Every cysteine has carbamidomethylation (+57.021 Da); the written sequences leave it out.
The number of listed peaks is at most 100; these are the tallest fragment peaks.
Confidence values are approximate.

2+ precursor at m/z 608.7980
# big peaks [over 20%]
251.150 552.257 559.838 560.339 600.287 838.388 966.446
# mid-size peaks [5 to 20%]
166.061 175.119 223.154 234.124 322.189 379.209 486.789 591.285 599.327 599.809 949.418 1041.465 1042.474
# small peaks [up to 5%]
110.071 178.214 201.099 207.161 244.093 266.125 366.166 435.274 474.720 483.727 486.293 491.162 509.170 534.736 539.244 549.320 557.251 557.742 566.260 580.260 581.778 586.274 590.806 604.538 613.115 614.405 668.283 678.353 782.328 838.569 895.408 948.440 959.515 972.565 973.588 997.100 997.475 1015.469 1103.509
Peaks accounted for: y1 = 175.119 | y2 = 322.189 | y3 = 435.274 | y4 = 549.320 | y5 = 678.353 | y6 = 838.388 | y7 = 966.446 | y7^2 = 483.727 | y8 = 1103.509 | y8^2 = 552.257 | b2 = 251.150 | b3 = 379.209 | b4 = 539.244 | b5 = 668.283 | b6 = 782.328 | b7 = 895.408 | b8 = 1042.474 | y7-18 = 948.440 | y7-17 = 949.418 | y7-18^2 = 474.720 | a2 = 223.154 | p-17^2 = 600.287 | internal EN = 244.093 | internal HQ = 266.125 | Imm-H = 110.071
Shortlist:
#1 IHQCENIFR [99%]
Mass error: -0.4 ppm | Share of listed intensity explained: 68% | Backbone bonds with an ion: 8 of 8 | Neutral mass: 1215.581 Da | Order not shown by the fragments: none

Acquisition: Recorded for this sample: run type: standard. Fragmented by HCD. No biological sample was used; the peptides were synthesised.